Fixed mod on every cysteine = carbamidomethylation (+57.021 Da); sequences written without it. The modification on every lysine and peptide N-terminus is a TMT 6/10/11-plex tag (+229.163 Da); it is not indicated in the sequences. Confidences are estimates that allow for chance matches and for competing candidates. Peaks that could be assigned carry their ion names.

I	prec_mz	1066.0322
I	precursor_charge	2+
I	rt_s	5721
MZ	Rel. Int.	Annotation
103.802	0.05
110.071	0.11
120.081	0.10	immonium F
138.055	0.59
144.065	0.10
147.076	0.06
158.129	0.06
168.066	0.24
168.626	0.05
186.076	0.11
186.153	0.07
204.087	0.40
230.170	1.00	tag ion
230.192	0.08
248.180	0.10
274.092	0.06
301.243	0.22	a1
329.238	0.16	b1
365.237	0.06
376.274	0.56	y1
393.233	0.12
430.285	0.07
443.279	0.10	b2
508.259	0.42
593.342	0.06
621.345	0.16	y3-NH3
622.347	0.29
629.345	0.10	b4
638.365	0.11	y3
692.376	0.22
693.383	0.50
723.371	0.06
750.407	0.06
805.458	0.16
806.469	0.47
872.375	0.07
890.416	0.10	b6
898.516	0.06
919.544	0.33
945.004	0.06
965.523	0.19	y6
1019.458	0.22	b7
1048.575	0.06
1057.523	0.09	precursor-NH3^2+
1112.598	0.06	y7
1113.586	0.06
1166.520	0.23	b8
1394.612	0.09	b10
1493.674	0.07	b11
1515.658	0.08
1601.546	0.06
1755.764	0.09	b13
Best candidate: VNGECTEFPMVFDK (confidence 0.99)
Mods: only the fixed ones; Molecular formula: C89[13C]8H149N19[15N]2O28S2; Error: -1.5 ppm; Explained intensity: 40%; Cleavages seen: 9 of 13; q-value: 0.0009; From protein: Major allergen Equ c 1 (Q95182); Residues: 79-92; Measured neutral mass: 2130.050 Da; Order not shown by the fragments: G3-E4, C5-T6, P9-M10, F12-D13

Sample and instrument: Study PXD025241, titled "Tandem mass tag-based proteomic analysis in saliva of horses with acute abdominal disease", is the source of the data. Organism(s): Equus caballus. Cleaved with trypsin. Data acquired on Q Exactive Plus.